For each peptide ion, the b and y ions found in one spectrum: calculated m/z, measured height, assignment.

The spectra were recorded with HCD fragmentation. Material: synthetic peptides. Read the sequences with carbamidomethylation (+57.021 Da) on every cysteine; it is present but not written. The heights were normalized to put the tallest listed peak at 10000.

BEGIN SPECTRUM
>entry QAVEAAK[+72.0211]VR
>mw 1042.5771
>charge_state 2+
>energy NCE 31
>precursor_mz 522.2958
175.119|4319 = y1
200.103|4407 = b2
273.174|772 = y4²⁺
274.187|2656 = y2
299.171|2180 = b3
308.692|266 = y5²⁺
373.214|253 = y6²⁺
385.706|68 = b7²⁺
422.748|105 = y7²⁺
428.214|358 = b4
458.267|565 = y8²⁺
474.303|2505 = y3
499.251|215 = b5
545.341|6128 = y4
616.378|9795 = y5
745.420|8594 = y6
770.404|1096 = b7
844.489|10000 = y7
915.526|1669 = y8
END SPECTRUM

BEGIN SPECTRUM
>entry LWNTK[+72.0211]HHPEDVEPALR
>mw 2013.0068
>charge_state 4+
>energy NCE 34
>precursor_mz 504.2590
175.119|2512 = y1
228.650|2817 = y4²⁺
288.203|1387 = y2
300.171|1140 = b2
359.240|2832 = y3
414.214|238 = b3
444.211|363 = b10³⁺
456.293|10000 = y4
495.251|229 = b7²⁺
513.267|107 = y9²⁺
515.261|92 = b4
572.288|62 = y14³⁺
576.278|171 = b14³⁺
585.336|244 = y5
608.299|540 = b9²⁺
665.812|6602 = b10²⁺
715.347|1469 = b11²⁺
750.384|53 = y12²⁺
779.868|476 = b12²⁺
799.431|56 = y7
852.436|280 = b6
928.473|68 = y8
989.495|865 = b7
1025.526|172 = y9
1330.617|172 = b10
END SPECTRUM

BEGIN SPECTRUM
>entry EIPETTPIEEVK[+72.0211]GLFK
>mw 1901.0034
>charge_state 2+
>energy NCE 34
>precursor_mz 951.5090
147.113|1581 = y1
243.134|1318 = b2
294.181|1625 = y2
340.187|790 = b3
407.265|205 = y3
464.287|1853 = y4
469.229|1515 = b4
616.350|829 = y10²⁺
664.403|2285 = y5
666.874|208 = y11²⁺
671.325|156 = b6
763.471|1267 = y6
830.446|633 = y14²⁺
892.514|1277 = y7
1010.504|203 = b9
1021.556|2133 = y8
1134.641|759 = y9
1231.693|10000 = y10
1332.741|1479 = y11
1433.789|1635 = y12
1562.831|632 = y13
1659.884|681 = y14
END SPECTRUM

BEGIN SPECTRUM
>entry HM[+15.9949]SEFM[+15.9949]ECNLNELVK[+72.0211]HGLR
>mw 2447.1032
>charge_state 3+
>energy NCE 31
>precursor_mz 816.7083
175.119|7090 = y1
241.645|725 = y4²⁺
285.102|3586 = b2
288.203|1595 = y2
341.703|1565 = y5²⁺
345.224|4915 = y3
372.134|652 = b3
391.238|1014 = y6²⁺
398.144|1498 = b6²⁺
447.780|577 = y7²⁺
462.665|3564 = b7²⁺
482.283|10000 = y4
501.176|1696 = b4
512.301|461 = y8²⁺
542.680|327 = b8²⁺
569.322|2815 = y9²⁺
625.864|1135 = y10²⁺
648.245|2147 = b5
682.399|9380 = y5
713.265|524 = b11²⁺
781.468|5054 = y6
795.280|1663 = b6
827.422|284 = y13²⁺
894.552|6133 = y7
900.940|385 = y14²⁺
924.323|1772 = b7
1023.595|2769 = y8
1137.637|999 = y9
1250.722|378 = y10
END SPECTRUM

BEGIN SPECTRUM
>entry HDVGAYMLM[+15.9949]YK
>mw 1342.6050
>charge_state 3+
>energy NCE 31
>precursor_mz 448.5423
127.050|1014 = b2²⁺
147.113|3445 = y1
205.095|271 = b4²⁺
253.093|4426 = b2
310.176|2484 = y2
351.172|911 = y5²⁺
352.162|1868 = b3
409.183|4177 = b4
457.212|3198 = y3
468.222|246 = y7²⁺
480.220|10000 = b5
570.296|7207 = y4
643.283|5742 = b6
701.336|2377 = y5
774.324|520 = b7
864.399|83 = y6
935.437|194 = y7
END SPECTRUM

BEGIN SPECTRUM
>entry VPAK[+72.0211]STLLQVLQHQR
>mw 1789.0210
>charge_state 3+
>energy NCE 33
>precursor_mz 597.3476
175.119|2257 = y1
197.128|3345 = b2
220.622|472 = y3²⁺
268.166|413 = b3
284.651|255 = y4²⁺
303.178|2141 = y2
341.193|1295 = y5²⁺
390.727|825 = y6²⁺
440.236|4148 = y3
441.768|608 = b8²⁺
454.757|367 = y7²⁺
468.282|914 = b4
505.798|513 = b9²⁺
511.299|707 = y8²⁺
555.314|475 = b5
567.841|342 = y9²⁺
568.295|6509 = y4
618.365|588 = y10²⁺
656.361|1156 = b6
661.881|1716 = y11²⁺
681.379|10000 = y5
744.433|126 = b13²⁺
761.939|1636 = y12²⁺
769.445|3347 = b7
780.448|7144 = y6
797.457|2069 = y13²⁺
845.984|1423 = y14²⁺
882.529|1478 = b8
908.506|5366 = y7
1010.588|1707 = b9
1021.590|2192 = y8
1109.656|293 = b10
1134.674|598 = y9
1235.722|546 = y10
1322.754|1293 = y11
1522.870|118 = y12
END SPECTRUM

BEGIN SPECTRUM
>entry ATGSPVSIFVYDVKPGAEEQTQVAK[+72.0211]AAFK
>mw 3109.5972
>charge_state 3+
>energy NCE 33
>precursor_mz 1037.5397
147.113|1357 = y1
173.092|2639 = b2
230.114|374 = b3
294.181|1847 = y2
317.146|1749 = b4
365.218|1343 = y3
414.198|444 = b5
436.255|2139 = y4
513.267|865 = b6
636.372|1813 = y5
707.409|2439 = y6
806.477|1209 = y7
823.923|3494 = y15²⁺
887.970|2206 = y16²⁺
934.536|703 = y8
937.505|2605 = y17²⁺
995.018|787 = y18²⁺
1035.583|1522 = y9
1076.550|2566 = y19²⁺
1126.084|1528 = y20²⁺
1163.642|864 = y10
1199.618|3813 = y21²⁺
1256.160|1567 = y22²⁺
1292.684|1006 = y11
1299.676|2922 = y23²⁺
1349.210|828 = y24²⁺
1397.737|2003 = y25²⁺
1421.727|1177 = y12
1469.763|663 = y27²⁺
1646.838|10000 = y15
1774.933|1010 = y16
1989.029|462 = y18
END SPECTRUM

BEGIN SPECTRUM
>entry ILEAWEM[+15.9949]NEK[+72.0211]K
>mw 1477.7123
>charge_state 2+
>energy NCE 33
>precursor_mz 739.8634
147.113|5811 = y1
227.175|10000 = b2
347.229|3774 = y2
356.218|3762 = b3
427.255|742 = b4
476.271|1017 = y3
590.314|2235 = y4
683.321|1785 = y10²⁺
737.350|3840 = y5
866.392|5010 = y6
1052.472|4617 = y7
1123.509|5195 = y8
1252.551|5747 = y9
1365.635|1539 = y10
END SPECTRUM